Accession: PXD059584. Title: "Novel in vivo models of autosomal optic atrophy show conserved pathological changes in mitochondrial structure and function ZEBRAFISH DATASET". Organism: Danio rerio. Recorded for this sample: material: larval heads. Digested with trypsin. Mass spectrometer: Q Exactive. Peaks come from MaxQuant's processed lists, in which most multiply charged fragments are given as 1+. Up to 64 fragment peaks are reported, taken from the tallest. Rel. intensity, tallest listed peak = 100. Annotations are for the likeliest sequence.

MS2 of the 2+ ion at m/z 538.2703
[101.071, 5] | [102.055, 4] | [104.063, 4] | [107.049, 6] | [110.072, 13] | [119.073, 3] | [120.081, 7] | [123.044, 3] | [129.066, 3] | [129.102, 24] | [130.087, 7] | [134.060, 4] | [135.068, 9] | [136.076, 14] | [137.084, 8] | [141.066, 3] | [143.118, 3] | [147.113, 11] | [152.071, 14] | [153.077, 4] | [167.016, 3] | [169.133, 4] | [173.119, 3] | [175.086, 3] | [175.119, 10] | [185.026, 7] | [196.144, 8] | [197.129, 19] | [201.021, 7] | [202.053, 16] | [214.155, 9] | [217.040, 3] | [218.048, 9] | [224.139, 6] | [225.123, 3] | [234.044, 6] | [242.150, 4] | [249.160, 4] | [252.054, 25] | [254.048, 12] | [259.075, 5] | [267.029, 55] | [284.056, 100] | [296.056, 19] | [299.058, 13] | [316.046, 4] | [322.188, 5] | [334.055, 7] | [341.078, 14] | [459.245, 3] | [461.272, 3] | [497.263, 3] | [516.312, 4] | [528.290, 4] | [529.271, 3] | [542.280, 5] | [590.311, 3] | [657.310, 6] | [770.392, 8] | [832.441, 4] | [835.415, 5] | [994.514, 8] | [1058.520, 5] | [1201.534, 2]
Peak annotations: a1 (101.071); imm(H) (110.072); imm(F) (120.081); y1 (175.119); a2 (214.155); b2-H2O (224.139); b2-NH3 (225.123); b2 (242.150); y2 (322.188); y3 (459.245); precursor-H2O++ (529.271); y4-CH4SO (542.280); y5-CH4SO (657.310); y6-CH4SO (770.392)
Peptide matches:
  QLLDM[Oxidation]HFR, very likely, 90%
PTMs: oxidation on M5
Elemental formula: C47H74N14O13S
Monoisotopic mass: 1074.5280 Da
Error: -1.9 ppm
Bonds covered: 4 of 7
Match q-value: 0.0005
Source protein: Transcriptional repressor CTCF isoform X1 (ctcf, A0AC58HT24)
Protein's organism: Danio rerio